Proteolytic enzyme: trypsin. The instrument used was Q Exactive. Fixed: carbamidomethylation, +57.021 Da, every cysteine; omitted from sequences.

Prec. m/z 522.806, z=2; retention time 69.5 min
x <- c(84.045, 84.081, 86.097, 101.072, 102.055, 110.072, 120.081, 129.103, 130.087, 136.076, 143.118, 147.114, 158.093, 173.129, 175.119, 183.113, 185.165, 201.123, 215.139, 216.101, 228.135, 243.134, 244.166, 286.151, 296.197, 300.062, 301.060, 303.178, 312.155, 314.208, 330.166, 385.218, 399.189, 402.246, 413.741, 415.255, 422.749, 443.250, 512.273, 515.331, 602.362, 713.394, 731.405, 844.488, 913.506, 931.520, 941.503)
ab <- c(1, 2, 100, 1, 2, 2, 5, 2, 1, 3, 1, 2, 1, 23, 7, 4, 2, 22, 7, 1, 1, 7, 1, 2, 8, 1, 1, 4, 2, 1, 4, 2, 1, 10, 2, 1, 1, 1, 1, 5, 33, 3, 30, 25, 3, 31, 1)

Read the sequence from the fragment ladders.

Precursor neutral mass is 1043.597 Da (m/z 522.806, charge state 2+).

y series | from C-terminus | start H2O + H+ (19.018):
y1 175.119: +156.101 = R
y2 303.178: +128.059 = Q
y3 402.246: +99.068 = V
y4 515.331: +113.085 = L/I
y5 602.362: +87.031 = S
y6 731.405: +129.043 = E
y7 844.488: +113.083 = L/I
y8 931.520: +87.032 = S
Delta mass, final y ion to intact peptide (MH+): 113.08 = L/I

The b series is read from the N-terminus and starts from a proton (1.007):
b2 201.123: +200.116 = maybe L/I + S, or T + V; order not shown
b3 314.208: +113.085 = L/I
b4 443.250: +129.042 = E

With a calculated mass of 1043.598 Da, ISLESIVQR is the matched peptide. Caveat: nothing in these steps tells L from I.

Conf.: very high, 99%
Peak annotations:
imm. E-H2O	84.045
imm. L/I	86.097
imm. Q	101.072
imm. E	102.055
y1-NH3	158.093
a2	173.129
y1	175.119
b2-H2O	183.113
b2	201.123
int(LE-CO)	215.139
int(VQ)	228.135
int(LE)	243.134
y2-NH3	286.151
b3-H2O	296.197
y2	303.178
int(SLE-H2O)	312.155
b3	314.208
int(SLE)	330.166
y3-NH3	385.218
y3	402.246
y7-H2O^2	413.741
a4	415.255
y7^2	422.749
b4	443.250
b5-H2O	512.273
y4	515.331
y5	602.362
y6-H2O	713.394
y6	731.405
y7	844.488
y8-H2O	913.506
y8	931.520